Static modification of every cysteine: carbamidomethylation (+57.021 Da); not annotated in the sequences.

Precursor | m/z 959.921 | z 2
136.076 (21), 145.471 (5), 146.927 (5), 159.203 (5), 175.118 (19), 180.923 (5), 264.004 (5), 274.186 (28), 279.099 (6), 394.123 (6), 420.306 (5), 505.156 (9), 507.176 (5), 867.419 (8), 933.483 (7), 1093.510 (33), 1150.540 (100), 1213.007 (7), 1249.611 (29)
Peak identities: {"136.08": "Y immonium", "175.12": "y1", "274.19": "y2", "279.10": "int(DY)", "394.12": "int(DYD)", "505.16": "b4-H2O", "867.42": "y7", "1093.51": "y9", "1150.54": "y10", "1249.61": "y11"}
Match: EDYDFVGPESVYEDVR
Confidence: good
Close rivals: none in contention
PTMs: none; Elemental formula: C85H119N19O32; Explained intensity: 84%; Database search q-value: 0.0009

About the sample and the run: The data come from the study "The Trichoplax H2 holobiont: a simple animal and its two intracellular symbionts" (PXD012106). Sample organism: Trichoplax sp. H2. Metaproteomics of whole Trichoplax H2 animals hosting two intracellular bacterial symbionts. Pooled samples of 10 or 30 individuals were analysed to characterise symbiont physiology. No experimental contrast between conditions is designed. Recorded for this sample: material: whole animals. The digest was prepared with trypsin. Spectra were recorded on Q Exactive using HCD fragmentation.